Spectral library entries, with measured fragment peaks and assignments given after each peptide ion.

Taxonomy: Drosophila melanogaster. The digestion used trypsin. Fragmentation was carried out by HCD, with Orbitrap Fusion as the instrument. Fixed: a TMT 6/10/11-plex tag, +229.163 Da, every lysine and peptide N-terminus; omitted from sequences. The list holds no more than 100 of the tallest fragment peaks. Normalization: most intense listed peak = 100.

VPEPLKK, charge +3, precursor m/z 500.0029
(585.385 | 100) = y6++,
(230.170 | 78) = intact tag,
(472.338 | 61) = y4++,
(329.238 | 50) = b1,
(301.243 | 45) = a1,
(671.942 | 28),
(1014.646 | 23),
(670.939 | 21),
(1012.639 | 16),
(376.275 | 13) = y1,
(788.551 | 12),
(670.438 | 12),
(555.333 | 11) = b3,
(786.543 | 9),
(1011.639 | 9),
(943.669 | 9) = y4,
(634.920 | 8),
(227.102 | 6) = internal-PE,
(536.859 | 6) = y5++,
(199.107 | 6) = internal-PE-CO,
(1187.759 | 5),
(785.543 | 5),
(794.496 | 4) = internal-PEPLK,
(173.149 | 4),
(584.884 | 4),
(175.119 | 4),
(940.601 | 4),
(176.159 | 3),
(733.533 | 3) = y2,
(1183.741 | 3),
(527.338 | 3) = a3,
(570.872 | 3),
(186.153 | 3),
(507.826 | 3),
(188.159 | 3),
(394.779 | 3),
(812.507 | 3),
(473.327 | 3),
(471.836 | 3),
(1169.764 | 2) = y6,
(367.269 | 2) = y2++,
(1181.743 | 2),
(578.416 | 2),
(527.854 | 2) = y5-H2O++,
(568.401 | 2) = internal-PLK,
(393.775 | 2),
(229.166 | 2),
(663.430 | 2),
(714.506 | 2),
(506.822 | 2),
(343.253 | 2),
(156.123 | 2),
(175.156 | 2),
(1113.715 | 2),
(506.319 | 2),
(567.375 | 2),
(229.186 | 2),
(576.407 | 1),
(846.617 | 1) = y3,
(541.317 | 1),
(561.868 | 1) = b6++,
(859.532 | 1),
(997.623 | 1),
(586.412 | 1),
(597.398 | 1),
(248.180 | 1),
(215.102 | 1),
(842.418 | 1),
(423.812 | 1) = y3++,
(218.150 | 1),
(662.426 | 1),
(426.290 | 1) = b2,
(841.418 | 1),
(393.275 | 1),
(441.694 | 1),
(1072.712 | 1) = y5,
(159.133 | 1),
(313.243 | 1),
(328.234 | 1),
(575.407 | 1),
(765.470 | 1) = b5,
(995.616 | 1)
Confidence in the match: near certain

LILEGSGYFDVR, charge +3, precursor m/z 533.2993
(274.186 | 100) = y2,
(456.337 | 92) = b2,
(569.420 | 64) = b3,
(136.075 | 48) = Imm-Y,
(343.253 | 43) = b1,
(536.281 | 33) = y4,
(756.365 | 28) = y6,
(698.463 | 21) = b4,
(230.169 | 18) = intact tag,
(900.418 | 17) = y8,
(175.118 | 16) = y1,
(389.213 | 15) = y3,
(755.484 | 14) = b5,
(638.369 | 14),
(120.081 | 13) = Imm-F,
(193.097 | 12) = internal-GY-CO,
(210.148 | 12),
(899.538 | 11) = b7,
(699.343 | 10) = y5,
(428.341 | 10) = a2,
(376.275 | 10),
(315.258 | 9) = a1,
(547.342 | 9),
(843.396 | 8) = y7,
(491.301 | 8),
(257.160 | 6) = y2-NH3,
(842.517 | 6) = b6,
(881.527 | 6) = b7-H2O,
(670.467 | 5) = a4,
(541.426 | 5) = a3,
(239.094 | 5),
(158.092 | 5) = y1-NH3,
(543.368 | 4),
(225.042 | 4),
(400.274 | 4),
(1029.462 | 4) = y9,
(299.060 | 4),
(772.452 | 4),
(263.102 | 3) = internal-FD,
(169.060 | 3),
(1011.451 | 3) = y9-H2O,
(221.084 | 3),
(283.143 | 3),
(882.406 | 3) = y8-H2O,
(173.389 | 3),
(519.254 | 3) = y4-NH3,
(372.186 | 3) = y3-NH3,
(221.091 | 3) = internal-GY,
(426.165 | 2) = internal-YFD,
(184.072 | 2),
(814.523 | 2) = a6,
(656.453 | 2),
(455.334 | 2),
(443.817 | 2),
(243.133 | 2) = internal-LE,
(267.108 | 2),
(142.097 | 1),
(441.708 | 1) = y8-H2O++,
(239.149 | 1),
(490.320 | 1),
(149.044 | 1),
(301.206 | 1),
(187.107 | 1),
(455.352 | 1),
(561.270 | 1),
(337.211 | 1),
(430.284 | 1),
(825.385 | 1) = y7-H2O,
(228.159 | 1),
(319.139 | 1),
(909.474 | 1),
(295.102 | 1),
(592.327 | 1),
(145.060 | 1) = internal-GS,
(337.149 | 1),
(1016.598 | 1),
(167.055 | 1),
(268.644 | 1) = y4++,
(156.076 | 1),
(227.175 | 1) = internal-IL,
(238.082 | 1)
Confidence in the match: near certain

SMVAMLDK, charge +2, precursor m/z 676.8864
(230.170 | 100) = intact tag,
(376.275 | 94) = y1,
(618.347 | 60) = b4,
(448.242 | 58) = b2,
(547.310 | 55) = b3,
(749.387 | 44) = b5,
(1195.641 | 43),
(806.463 | 41) = y5,
(317.201 | 40) = b1,
(977.498 | 39) = b7,
(1197.648 | 34),
(1194.640 | 28),
(735.426 | 27) = y4,
(604.386 | 25) = y3,
(491.302 | 24) = y2,
(519.315 | 20) = a3,
(420.247 | 19) = a2,
(862.472 | 18) = b6,
(905.532 | 17) = y6,
(1123.604 | 14),
(289.207 | 13) = a1,
(1036.571 | 12) = y7,
(995.509 | 9),
(188.159 | 8),
(601.298 | 8),
(176.159 | 7),
(667.881 | 7) = precursor-H2O++,
(721.393 | 6) = a5,
(248.180 | 6),
(590.353 | 5) = a4,
(430.231 | 5) = b2-H2O,
(175.119 | 5),
(596.350 | 4),
(173.149 | 4),
(1177.624 | 4),
(186.153 | 4),
(175.156 | 3),
(617.417 | 3),
(834.478 | 3) = a6,
(343.253 | 3),
(302.153 | 3) = internal-MVA,
(703.345 | 3),
(330.269 | 3),
(229.167 | 3),
(543.783 | 3),
(136.076 | 3),
(375.271 | 2),
(628.340 | 2),
(315.259 | 2),
(574.302 | 2),
(504.334 | 2),
(865.440 | 2),
(313.243 | 2),
(447.258 | 2),
(287.191 | 2),
(766.372 | 2),
(546.306 | 2),
(651.347 | 2),
(621.344 | 2),
(649.339 | 2),
(359.248 | 2) = y1-NH3,
(648.337 | 2),
(458.280 | 2),
(1176.630 | 2),
(657.840 | 2),
(617.342 | 2),
(299.191 | 2),
(474.276 | 2) = y2-NH3,
(577.300 | 2),
(288.202 | 2),
(272.171 | 2),
(402.236 | 2),
(531.288 | 2),
(331.253 | 2),
(221.160 | 1),
(389.184 | 1),
(418.231 | 1),
(430.285 | 1),
(1201.586 | 1),
(994.526 | 1),
(304.161 | 1),
(937.015 | 1),
(1105.591 | 1),
(596.265 | 1),
(345.196 | 1),
(456.337 | 1),
(712.381 | 1),
(829.571 | 1),
(273.212 | 1),
(661.881 | 1),
(580.310 | 1),
(692.379 | 1),
(546.330 | 1),
(447.239 | 1),
(850.382 | 1),
(573.307 | 1),
(600.337 | 1) = b4-H2O,
(487.306 | 1),
(959.487 | 1) = b7-H2O,
(218.149 | 1)
Confidence in the match: near certain

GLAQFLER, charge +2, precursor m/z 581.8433
(599.370 | 100) = b4,
(1005.550 | 92),
(175.119 | 77) = y1,
(1007.558 | 74),
(746.439 | 72) = b5,
(1004.551 | 49),
(471.312 | 34) = b3,
(230.170 | 31) = intact tag,
(120.081 | 27) = Imm-F,
(859.523 | 24) = b6,
(400.275 | 22) = b2,
(933.514 | 21),
(718.444 | 20) = a5,
(763.409 | 17) = y6,
(287.191 | 16) = b1,
(988.565 | 14) = b7,
(372.280 | 12) = a2,
(571.376 | 11) = a4,
(269.124 | 11),
(287.134 | 11) = y2-NH3,
(488.339 | 10),
(158.092 | 10) = y1-NH3,
(876.493 | 9) = y7,
(990.533 | 7),
(400.218 | 7) = y3-NH3,
(300.189 | 7),
(564.313 | 7) = y4,
(376.275 | 7),
(692.371 | 6) = y5,
(987.525 | 6),
(304.161 | 6) = y2,
(831.528 | 6) = a6,
(243.133 | 5) = internal-LE,
(960.571 | 5) = a7,
(417.245 | 5) = y3,
(259.196 | 4) = a1,
(443.317 | 4) = a3,
(188.159 | 4),
(729.412 | 4) = b5-NH3,
(347.171 | 4) = internal-AQF,
(136.076 | 4),
(547.287 | 4) = y4-NH3,
(572.837 | 4) = precursor-H2O++,
(233.164 | 4) = internal-FL-CO,
(200.103 | 4) = internal-AQ,
(491.302 | 3),
(703.422 | 3),
(590.334 | 3),
(261.159 | 3) = internal-FL,
(382.208 | 3) = y6++,
(463.307 | 3),
(215.139 | 3) = internal-LE-CO,
(677.379 | 3),
(226.118 | 3),
(557.354 | 3),
(701.419 | 3),
(313.186 | 3) = internal-LAQ,
(675.343 | 3) = y5-NH3,
(252.097 | 2),
(373.723 | 2),
(186.153 | 2),
(774.433 | 2),
(598.367 | 2),
(389.218 | 2) = internal-QFL,
(460.255 | 2) = internal-LAQF,
(276.134 | 2) = internal-QF,
(248.180 | 2),
(172.071 | 2),
(157.108 | 2) = y1-H2O,
(236.160 | 2),
(560.831 | 2),
(154.061 | 2),
(1034.550 | 2),
(842.495 | 2) = b6-NH3,
(227.102 | 2),
(521.836 | 2),
(702.451 | 2),
(248.139 | 2) = internal-QF-CO,
(745.432 | 2),
(1036.556 | 2),
(387.249 | 2),
(500.249 | 2),
(447.312 | 1),
(231.112 | 1),
(176.159 | 1),
(705.340 | 1),
(372.191 | 1) = internal-FLE-H2O,
(1033.545 | 1),
(390.201 | 1) = internal-FLE,
(632.361 | 1),
(674.361 | 1) = y5-H2O,
(507.839 | 1),
(244.129 | 1),
(529.276 | 1),
(659.383 | 1),
(173.149 | 1),
(329.238 | 1),
(657.449 | 1),
(472.803 | 1),
(572.323 | 1)
Confidence in the match: near certain

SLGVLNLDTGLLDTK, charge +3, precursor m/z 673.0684
(586.375 | 100) = b4,
(592.349 | 92) = y3,
(813.502 | 87) = b6,
(477.322 | 76) = y2,
(699.459 | 63) = b5,
(705.433 | 60) = y4,
(376.275 | 29) = y1,
(487.307 | 28) = b3,
(1199.680 | 20) = b10,
(228.134 | 19) = internal-LN,
(230.170 | 18) = intact tag,
(1041.612 | 17) = b8,
(875.539 | 16) = y6,
(558.380 | 16) = a4,
(926.586 | 14) = b7,
(574.339 | 13) = y3-H2O,
(463.796 | 11),
(818.517 | 8) = y5,
(430.285 | 8) = b2,
(350.233 | 8),
(976.586 | 7) = y7,
(687.423 | 7) = y4-H2O,
(256.092 | 7) = internal-DTG-H2O,
(407.254 | 7),
(1091.612 | 6) = y8,
(785.507 | 5) = a6,
(317.201 | 5) = b1,
(200.139 | 5) = internal-LN-CO,
(591.341 | 5),
(312.155 | 5) = internal-LDT-H2O,
(229.118 | 5) = internal-LD,
(217.081 | 4) = internal-DT,
(343.160 | 4) = internal-NLD,
(1181.670 | 4) = b10-H2O,
(1142.659 | 4) = b9,
(671.464 | 4) = a5,
(459.312 | 4) = a3,
(562.828 | 4),
(272.160 | 3) = internal-TGL,
(439.218 | 3),
(199.071 | 3) = internal-DT-H2O,
(274.103 | 3) = internal-DTG,
(296.196 | 3),
(554.314 | 3),
(456.244 | 3) = internal-LNLD,
(369.176 | 3),
(571.833 | 3),
(582.825 | 3),
(898.590 | 3) = a7,
(143.118 | 2) = internal-LG-CO,
(1073.601 | 2) = y8-H2O,
(199.180 | 2),
(476.319 | 2),
(1312.765 | 2) = b11,
(585.370 | 2),
(812.499 | 2),
(522.255 | 2),
(577.342 | 2),
(1024.586 | 2) = b8-NH3,
(211.107 | 2),
(387.187 | 2) = internal-LDTG,
(183.112 | 2),
(563.322 | 2),
(857.528 | 2) = y6-H2O,
(716.486 | 2),
(426.197 | 2),
(402.291 | 2) = a2,
(568.828 | 2),
(553.823 | 2),
(330.165 | 2) = internal-LDT,
(201.123 | 2) = internal-LD-CO,
(159.076 | 2) = internal-TG,
(409.171 | 2),
(483.219 | 2),
(512.796 | 2),
(958.575 | 2) = y7-H2O,
(1155.651 | 2),
(367.233 | 2),
(1284.771 | 2) = a11,
(433.296 | 2),
(704.431 | 2),
(698.455 | 2),
(341.181 | 1),
(344.215 | 1) = y4-H2O++,
(171.113 | 1) = internal-LG,
(326.134 | 1),
(796.473 | 1) = b6-NH3,
(531.312 | 1),
(293.691 | 1),
(1171.685 | 1) = a10,
(768.481 | 1),
(500.271 | 1)
Confidence in the match: near certain

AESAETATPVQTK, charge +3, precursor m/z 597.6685
(605.383 | 100) = y3,
(477.324 | 86) = y2,
(717.364 | 81) = b5,
(801.505 | 61) = y5,
(588.322 | 59) = b4,
(169.134 | 59) = internal-PV-CO,
(376.276 | 57) = y1,
(818.412 | 40) = b6,
(800.402 | 36) = b6-H2O,
(230.170 | 32) = intact tag,
(704.453 | 30) = y4,
(517.283 | 30) = b3,
(400.704 | 29),
(889.449 | 26) = b7,
(588.355 | 26) = y3-NH3,
(197.129 | 23) = internal-PV,
(430.250 | 21) = b2,
(294.190 | 17) = y3-H2O++,
(401.255 | 16) = y5++,
(213.087 | 16),
(587.373 | 15) = y3-H2O,
(325.187 | 14) = internal-PVQ,
(689.369 | 12) = a5,
(990.497 | 11) = b8,
(972.487 | 11) = b8-H2O,
(409.709 | 10),
(521.276 | 10),
(560.326 | 10) = a4,
(301.208 | 10) = b1,
(871.439 | 10) = b7-H2O,
(173.092 | 10) = internal-TA,
(774.386 | 9),
(195.077 | 8),
(570.310 | 7) = b4-H2O,
(499.273 | 7) = b3-H2O,
(790.417 | 7) = a6,
(436.222 | 7),
(256.129 | 7) = internal-TAT-H2O,
(946.468 | 7),
(386.706 | 6),
(228.135 | 5) = internal-VQ,
(422.225 | 5),
(145.097 | 5) = internal-TA-CO,
(861.454 | 5) = a7,
(285.658 | 5),
(185.092 | 5),
(459.314 | 4) = y2-H2O,
(962.502 | 4) = a8,
(495.752 | 4),
(190.053 | 4),
(224.140 | 4),
(783.495 | 4) = y5-H2O,
(359.185 | 4),
(273.213 | 4) = a1,
(284.124 | 4),
(181.097 | 4) = internal-TP-H2O,
(199.108 | 4) = internal-TP,
(489.288 | 4) = a3,
(391.698 | 3),
(274.140 | 3) = internal-TAT,
(155.082 | 3) = internal-TA-H2O,
(285.676 | 3),
(486.746 | 3),
(167.082 | 3),
(303.195 | 3) = y3++,
(518.351 | 3),
(477.741 | 3),
(902.554 | 3) = y6,
(447.313 | 3),
(171.113 | 3) = internal-TP-CO,
(526.268 | 3),
(392.251 | 3) = y5-H2O++,
(392.741 | 3) = y5-NH3++,
(451.780 | 3) = y6++,
(570.346 | 3),
(845.422 | 3),
(426.235 | 3) = internal-TPVQ,
(589.388 | 3),
(445.139 | 3),
(209.092 | 3),
(239.166 | 3) = y2++,
(686.442 | 2) = y4-H2O,
(230.114 | 2) = internal-QT,
(285.184 | 2),
(512.270 | 2),
(604.381 | 2),
(294.682 | 2) = y3-NH3++,
(298.176 | 2) = internal-TPV,
(214.155 | 2),
(476.321 | 2),
(252.134 | 2),
(294.664 | 2),
(660.426 | 2),
(374.102 | 2),
(343.724 | 2) = y4-H2O++,
(212.103 | 2) = internal-QT-H2O,
(687.423 | 2) = y4-NH3,
(669.415 | 2),
(433.298 | 2),
(714.437 | 2)
Confidence in the match: near certain